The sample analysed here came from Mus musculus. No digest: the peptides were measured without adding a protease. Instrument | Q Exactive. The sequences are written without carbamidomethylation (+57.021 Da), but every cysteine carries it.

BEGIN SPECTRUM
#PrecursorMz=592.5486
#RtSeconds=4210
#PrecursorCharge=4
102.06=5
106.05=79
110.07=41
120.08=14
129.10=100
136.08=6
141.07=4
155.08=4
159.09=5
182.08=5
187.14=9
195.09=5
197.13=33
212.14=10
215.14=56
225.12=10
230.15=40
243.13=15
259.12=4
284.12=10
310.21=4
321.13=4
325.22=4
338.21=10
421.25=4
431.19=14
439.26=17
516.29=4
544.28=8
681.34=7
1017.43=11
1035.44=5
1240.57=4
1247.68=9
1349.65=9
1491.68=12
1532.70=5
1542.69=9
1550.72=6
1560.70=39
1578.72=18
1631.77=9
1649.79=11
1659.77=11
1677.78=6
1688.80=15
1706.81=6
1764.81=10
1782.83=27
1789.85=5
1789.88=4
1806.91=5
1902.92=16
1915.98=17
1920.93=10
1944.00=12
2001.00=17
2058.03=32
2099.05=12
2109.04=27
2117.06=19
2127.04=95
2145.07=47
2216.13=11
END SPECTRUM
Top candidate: ELLTKPGEFIHTNWTGHGGSVS [0.60]; alternatively another sequence or form [0.40]
Observed mass: 2366.165 Da
Peak labels:
y1: 106.05
a2: 215.14
b20-H2O: 2145.07
imm H: 110.07
b19-H2O: 2058.03
y17: 1782.83
b4-H2O: 439.26
b18-H2O: 2001.00
b2: 243.13
imm F: 120.08
internal PGEF: 431.19
b17-H2O: 1944.00
internal PGE: 284.12
b3-H2O: 338.21
b2-H2O: 225.12
y17-H2O: 1764.81
b11-H2O: 1247.68
internal PGEFI: 544.28
internal PGEFIH: 681.34
b16-H2O: 1806.91
a1: 102.06
imm W: 159.09